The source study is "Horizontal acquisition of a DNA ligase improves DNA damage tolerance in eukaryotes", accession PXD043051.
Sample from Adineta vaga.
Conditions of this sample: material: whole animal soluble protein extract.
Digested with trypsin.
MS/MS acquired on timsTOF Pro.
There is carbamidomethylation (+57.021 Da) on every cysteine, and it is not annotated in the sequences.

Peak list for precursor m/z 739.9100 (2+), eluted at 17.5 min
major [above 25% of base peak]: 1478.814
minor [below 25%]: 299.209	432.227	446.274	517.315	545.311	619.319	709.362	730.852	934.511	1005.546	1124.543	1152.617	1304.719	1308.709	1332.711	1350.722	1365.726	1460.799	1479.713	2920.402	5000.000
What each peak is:
709.362 y7
934.511 y9 +PK
1005.546 y10 +A
1152.617 y11 +F
1308.709 y13 +GV
1365.726 y14 +G
545.311 b6
1332.711 b14
517.315 a6
1304.719 a14
1478.814 precursor
Candidates: {"LGGVFAPKPSSGPHK": "very high"}
Modified residues: none
Chemical formula: C68H107N19O18
Calculated monoisotopic mass: 1477.8041 Da
Explained intensity: 78%
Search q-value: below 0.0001